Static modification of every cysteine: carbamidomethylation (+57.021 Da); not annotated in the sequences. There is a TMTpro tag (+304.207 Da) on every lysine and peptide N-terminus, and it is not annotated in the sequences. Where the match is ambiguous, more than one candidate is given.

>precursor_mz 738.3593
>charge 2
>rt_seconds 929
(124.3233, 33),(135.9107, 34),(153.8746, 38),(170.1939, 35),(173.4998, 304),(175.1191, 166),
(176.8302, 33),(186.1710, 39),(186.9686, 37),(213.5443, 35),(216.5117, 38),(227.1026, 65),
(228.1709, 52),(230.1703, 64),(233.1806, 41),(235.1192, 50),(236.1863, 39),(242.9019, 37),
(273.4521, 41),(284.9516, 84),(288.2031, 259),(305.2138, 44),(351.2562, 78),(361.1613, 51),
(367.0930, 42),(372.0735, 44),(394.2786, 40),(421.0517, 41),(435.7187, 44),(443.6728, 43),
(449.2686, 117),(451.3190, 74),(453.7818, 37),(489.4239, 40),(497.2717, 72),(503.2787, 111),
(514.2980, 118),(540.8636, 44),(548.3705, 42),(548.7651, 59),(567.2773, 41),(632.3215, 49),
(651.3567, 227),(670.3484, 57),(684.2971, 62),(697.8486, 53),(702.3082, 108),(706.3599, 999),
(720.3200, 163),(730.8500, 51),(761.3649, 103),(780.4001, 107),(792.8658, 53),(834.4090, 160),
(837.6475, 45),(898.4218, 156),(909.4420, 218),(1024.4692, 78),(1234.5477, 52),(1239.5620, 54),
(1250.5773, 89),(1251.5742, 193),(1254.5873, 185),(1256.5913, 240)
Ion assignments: 175.1191 (y_1 +R), 288.2031 (y_2 +L), 514.2980 (y_4 +PE), 651.3567 (y_5 +H), 780.4001 (y_6 +E), 909.4420 (y_7 +E), 1024.4692 (y_8 +D), 567.2773 (b_2 +M[Oxidation]D), 497.2717 (y_4-17), 503.2787 (b_2-64), 632.3215 (b_3-64), 761.3649 (b_4-64), 898.4218 (b_5-64), 706.3599 (p-64(2+)), 305.2138 (tag ion)
Peptide: M[Oxidation]DEEHPELR (0.99)
Modified residues: oxidation on M1; Chemical formula: C55[13C]7H99N15[15N]2O22S; Theoretical neutral mass: 1474.7047 Da; Precursor mass error: -0.4 ppm; Backbone bonds with an ion: 7 of 8; Source protein: Secernin-1 (Scrn1, Q6AY84); Species: Rattus norvegicus; Order taken from the database: P6-E7

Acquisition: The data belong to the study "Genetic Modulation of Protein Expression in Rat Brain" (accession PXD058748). The origin of the sample is Rattus norvegicus. Conditions of this sample: material: whole brain. Digestion: trypsin. How were the spectra acquired? On Orbitrap Fusion, using HCD.